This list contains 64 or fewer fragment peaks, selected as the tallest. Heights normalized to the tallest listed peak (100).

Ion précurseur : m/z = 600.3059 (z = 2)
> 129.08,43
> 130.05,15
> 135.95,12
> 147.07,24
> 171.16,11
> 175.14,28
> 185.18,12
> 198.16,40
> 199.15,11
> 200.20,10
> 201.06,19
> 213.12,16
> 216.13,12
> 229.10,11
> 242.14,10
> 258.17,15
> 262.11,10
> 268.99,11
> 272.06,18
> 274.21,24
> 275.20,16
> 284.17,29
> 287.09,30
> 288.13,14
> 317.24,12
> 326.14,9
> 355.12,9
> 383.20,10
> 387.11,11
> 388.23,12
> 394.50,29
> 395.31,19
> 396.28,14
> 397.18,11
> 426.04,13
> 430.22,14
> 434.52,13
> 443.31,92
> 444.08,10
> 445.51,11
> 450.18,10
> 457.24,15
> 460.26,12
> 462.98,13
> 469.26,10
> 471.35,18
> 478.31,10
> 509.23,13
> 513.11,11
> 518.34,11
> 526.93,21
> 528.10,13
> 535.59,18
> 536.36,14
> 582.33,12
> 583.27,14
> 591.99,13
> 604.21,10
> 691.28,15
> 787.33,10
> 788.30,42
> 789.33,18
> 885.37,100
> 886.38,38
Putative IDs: {"EANDNKGPGK(ac)K": "80%", "EANDNK(ac)GPGKK": "15%"}
Precursor neutral mass: 1198.597 Da
Labelled peaks under the best match: 129.08 -> y1-H2O+, 147.07 -> y1+, 201.06 -> b2+, 287.09 -> a3+, 317.24 -> y2+, 430.22 -> b4+, 443.31 -> y8++, 471.35 -> y4+, 885.37 -> y8+, 886.38 -> y8+ 13C

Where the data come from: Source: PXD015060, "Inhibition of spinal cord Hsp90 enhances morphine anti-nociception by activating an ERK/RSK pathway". The sample was taken from Mus musculus. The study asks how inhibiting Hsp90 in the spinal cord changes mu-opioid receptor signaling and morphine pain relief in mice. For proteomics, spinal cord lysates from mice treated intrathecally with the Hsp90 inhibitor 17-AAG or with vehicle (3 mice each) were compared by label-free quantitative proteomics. Sample details: material: spinal cord lysate; extract: SDS-PAGE gel slice, in-gel trypsin digest. Run on Orbitrap Fusion Lumos. Low-resolution MS/MS; allow 0.5 m/z on fragment masses.